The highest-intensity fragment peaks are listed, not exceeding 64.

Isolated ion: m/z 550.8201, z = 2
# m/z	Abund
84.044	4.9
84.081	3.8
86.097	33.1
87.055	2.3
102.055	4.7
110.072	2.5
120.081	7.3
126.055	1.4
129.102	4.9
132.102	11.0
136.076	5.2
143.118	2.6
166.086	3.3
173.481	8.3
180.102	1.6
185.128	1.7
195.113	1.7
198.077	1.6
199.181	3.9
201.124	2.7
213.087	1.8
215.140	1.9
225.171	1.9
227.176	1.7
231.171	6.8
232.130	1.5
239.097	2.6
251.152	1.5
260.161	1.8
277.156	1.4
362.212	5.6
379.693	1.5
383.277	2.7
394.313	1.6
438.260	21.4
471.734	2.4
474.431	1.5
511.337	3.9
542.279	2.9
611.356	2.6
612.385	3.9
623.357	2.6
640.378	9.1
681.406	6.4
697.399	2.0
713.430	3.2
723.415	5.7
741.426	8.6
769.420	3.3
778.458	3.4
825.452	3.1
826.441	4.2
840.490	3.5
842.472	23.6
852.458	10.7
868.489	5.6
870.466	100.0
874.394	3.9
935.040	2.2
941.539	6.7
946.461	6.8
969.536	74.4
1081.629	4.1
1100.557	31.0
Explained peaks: 132.10 -> y(1)+, 231.17 -> y(2)+, 383.28 -> b(3)+, 511.34 -> b(4)+, 640.38 -> b(5)+, 741.43 -> b(6)+, 870.47 -> b(7)+, 969.54 -> b(8)+, 623.36 -> b(5)-NH3+, 723.42 -> b(6)-H2O+, 362.21 -> b(6)-H2O++, 852.46 -> b(7)-H2O+, 612.39 -> a(5)+, 713.43 -> a(6)+, 842.47 -> a(7)+, 941.54 -> a(8)+, 199.18 -> LI-CO internal, 227.18 -> LI internal, 84.04 -> imm E-H2O, 86.10 -> imm L/I, 102.06 -> imm E
Match: RLIQETEVI [99%]
Calculated mass: 1099.6237 Da
Precursor error: +1.7 ppm
Matched intensity: 65%
Protein: Vezatin (VEZT, Q9HBM0)
Residues: 223-231
Precursor neutral mass: 1099.626 Da
Order not fixed by the main ion series: R1-I3

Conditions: Sample species: Homo sapiens. Enzyme field: none; sample not digested. Instrument: Orbitrap Fusion.